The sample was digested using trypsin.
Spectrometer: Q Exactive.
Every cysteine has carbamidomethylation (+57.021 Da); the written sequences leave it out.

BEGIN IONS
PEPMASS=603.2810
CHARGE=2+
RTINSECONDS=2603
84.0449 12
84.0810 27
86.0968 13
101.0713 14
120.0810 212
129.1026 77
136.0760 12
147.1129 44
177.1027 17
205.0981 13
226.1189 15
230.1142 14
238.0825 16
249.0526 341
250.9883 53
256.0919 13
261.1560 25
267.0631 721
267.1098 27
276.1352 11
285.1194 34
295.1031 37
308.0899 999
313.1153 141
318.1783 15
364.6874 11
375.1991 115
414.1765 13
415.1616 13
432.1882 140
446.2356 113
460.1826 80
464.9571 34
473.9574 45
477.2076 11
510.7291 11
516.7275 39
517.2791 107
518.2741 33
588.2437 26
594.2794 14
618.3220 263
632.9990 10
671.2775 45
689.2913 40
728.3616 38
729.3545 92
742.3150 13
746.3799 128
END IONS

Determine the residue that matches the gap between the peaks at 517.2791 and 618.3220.
That is a gap of 101.0429, so it matches threonine (T) (residue mass 101.0477).

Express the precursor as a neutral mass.
A neutral mass of 1204.547 Da follows from (m/z − 1.00728) × 2.

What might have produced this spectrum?
* [-17.0265]-QGSGFQTAAGGNK (0.99)

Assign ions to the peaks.
a1 (84.0449); imm. K-NH3 (84.0810); imm. Q (101.0713); imm. F (120.0810); y1-H2O (129.1026); y1 (147.1129); b3-H2O (238.0825); b3 (256.0919); y2 (261.1560); a4 (285.1194); b4-H2O (295.1031); b4 (313.1153); y3 (318.1783); y8-H2O^2+ (364.6874); y4 (375.1991); a5 (432.1882); y5 (446.2356); b5 (460.1826); y6 (517.2791); b6 (588.2437); precursor-H2O^2+ (594.2794); y7 (618.3220); b7-H2O (671.2775); b7 (689.2913); y8-H2O (728.3616); y8-NH3 (729.3545); b8-H2O (742.3150); y8 (746.3799)

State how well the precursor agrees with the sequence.
Error +0.2 ppm vs. calculated m/z 603.2809.

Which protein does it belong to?
Putative secreted protein (A0A4D5RVE2, Ixodes scapularis), residues 187 to 199 (not unique: other genes encoding it, 1).